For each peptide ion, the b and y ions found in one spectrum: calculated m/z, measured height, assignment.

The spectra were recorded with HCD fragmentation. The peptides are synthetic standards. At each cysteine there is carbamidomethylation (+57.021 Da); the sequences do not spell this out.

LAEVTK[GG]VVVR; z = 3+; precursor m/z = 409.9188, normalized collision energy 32
175.119 <42> (y1)
185.128 <37> (b2)
274.187 <35> (y2)
314.171 <23> (b3)
357.735 <8> (y5 2+)
373.256 <86> (y3)
408.259 <22> (y6 2+)
413.239 <3> (b4)
457.793 <5> (y7 2+)
472.324 <100> (y4)
514.287 <5> (b5)
714.462 <31> (y5)
815.510 <56> (y6)
914.578 <21> (y7)

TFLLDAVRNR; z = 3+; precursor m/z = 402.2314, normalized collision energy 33
175.119 <15> (y1)
249.123 <10> (b2)
289.162 <4> (y2)
308.188 <47> (y5 2+)
365.701 <12> (y6 2+)
422.243 <37> (y7 2+)
445.263 <1> (y3)
478.785 <100> (y8 2+)
544.331 <2> (y4)
552.320 <23> (y9 2+)
615.369 <3> (y5)
730.395 <6> (y6)
843.480 <3> (y7)

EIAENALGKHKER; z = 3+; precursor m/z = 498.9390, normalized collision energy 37
175.119 <36> (y1)
216.632 <1> (y3 2+)
243.134 <12> (b2)
285.161 <9> (y4 2+)
304.162 <26> (y2)
314.171 <3> (b3)
377.720 <8> (y6 2+)
432.257 <42> (y3)
434.262 <7> (y7 2+)
469.780 <9> (y8 2+)
526.802 <100> (y9 2+)
569.315 <82> (y4)
591.323 <41> (y10 2+)
626.841 <69> (y11 2+)
683.383 <2> (y12 2+)
697.410 <1> (y5)
754.432 <6> (y6)
938.553 <1> (y8)
1052.596 <21> (y9)
1181.639 <2> (y10)

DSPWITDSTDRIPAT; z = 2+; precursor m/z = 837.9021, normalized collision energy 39
120.066 <3> (y1)
191.103 <7> (y2)
203.066 <7> (b2)
288.155 <46> (y3)
300.119 <23> (b3)
401.239 <3> (y4)
486.198 <23> (b4)
557.341 <49> (y5)
599.282 <3> (b5)
672.367 <8> (y6)
700.330 <5> (b6)
773.415 <8> (y7)
860.447 <75> (y8)
975.474 <44> (y9)
1076.522 <100> (y10)
1189.606 <49> (y11)
1274.565 <15> (b11)
1375.685 <15> (y12)

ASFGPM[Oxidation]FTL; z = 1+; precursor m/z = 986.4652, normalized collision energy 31
363.166 <11> (b4)
607.254 <15> (b6)
624.306 <100> (y5)
681.328 <26> (y6)
754.323 <10> (b7)
828.396 <25> (y7)
855.371 <10> (b8)

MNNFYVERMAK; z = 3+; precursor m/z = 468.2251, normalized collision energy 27
147.113 <10> (y1)
218.150 <4> (y2)
246.091 <18> (b2)
253.149 <1> (y4 2+)
317.671 <2> (y5 2+)
349.190 <2> (y3)
360.134 <5> (b3)
367.205 <9> (y6 2+)
448.737 <22> (y7 2+)
505.292 <6> (y4)
507.202 <2> (b4)
522.271 <29> (y8 2+)
579.292 <53> (y9 2+)
634.334 <17> (y5)
636.314 <100> (y10 2+)
733.403 <23> (y6)
896.466 <24> (y7)
1043.534 <7> (y8)
1054.477 <1> (b8)

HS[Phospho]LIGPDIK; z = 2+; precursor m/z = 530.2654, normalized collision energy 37
147.113 <100> (y1)
260.197 <72> (y2)
305.065 <26> (b2)
375.224 <7> (y3)
418.149 <7> (b3)
472.277 <16> (y4)
529.298 <30> (y5)
531.233 <22> (b4)
588.254 <11> (b5)
642.382 <8> (y6)
755.466 <9> (y7)
800.334 <16> (b7)